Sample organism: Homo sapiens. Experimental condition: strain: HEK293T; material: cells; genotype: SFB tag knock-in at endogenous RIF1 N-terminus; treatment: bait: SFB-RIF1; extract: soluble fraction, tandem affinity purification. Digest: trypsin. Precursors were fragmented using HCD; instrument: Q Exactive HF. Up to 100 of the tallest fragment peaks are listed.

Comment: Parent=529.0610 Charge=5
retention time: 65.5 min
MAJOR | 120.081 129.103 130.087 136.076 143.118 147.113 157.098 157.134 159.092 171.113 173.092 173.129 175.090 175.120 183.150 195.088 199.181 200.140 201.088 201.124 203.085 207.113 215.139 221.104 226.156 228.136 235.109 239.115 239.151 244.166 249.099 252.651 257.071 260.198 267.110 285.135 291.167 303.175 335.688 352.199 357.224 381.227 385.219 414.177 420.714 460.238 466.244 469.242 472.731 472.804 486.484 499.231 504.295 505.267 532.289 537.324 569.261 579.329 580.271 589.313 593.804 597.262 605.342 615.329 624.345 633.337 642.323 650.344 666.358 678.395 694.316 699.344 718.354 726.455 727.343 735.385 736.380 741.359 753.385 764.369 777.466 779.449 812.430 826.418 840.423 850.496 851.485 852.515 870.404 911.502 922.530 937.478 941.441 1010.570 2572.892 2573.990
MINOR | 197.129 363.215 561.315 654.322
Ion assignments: 147.113 y1 +K | 244.166 y2 +P | 381.227 y3 +H | 624.345 y5 +KD | 753.385 y6 +E | 840.423 y7 +S | 420.714 y7(2+) | 937.478 y8 +P | 469.242 y8(2+) | 718.354 y12(2+) | 385.219 b3 +VRE | 532.289 b4 +F | 633.337 b5 +T | 764.369 b6 +M | 129.103 y1-H2O | 130.087 y1-NH3 | 226.156 y2-H2O | 363.215 y3-H2O | 735.385 y6-H2O | 460.238 y8-H2O(2+) | 239.151 b2-NH3 | 615.329 b5-H2O | 357.224 a3 | 504.295 a4 | 605.342 a5 | 736.380 a6 | 414.177 internal-EHF | 499.231 internal-HFVD | 694.316 internal-PSEKDH | 120.081 imm. F
Peptide: VREFTMAEIEHFVDPSEKDHPK
Match confidence: secure
Lower-ranked matches: none
Modified residues: none | Calculated mass: 2640.2642 Da | Explained intensity: 42% | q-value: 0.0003 | From protein: Glycine--tRNA ligase (GARS1, P41250) | Location: 343-364 | Taxon: Homo sapiens | Order not fixed by the main ion series: V1-E3, A7-E10, H11-D14, K18-D19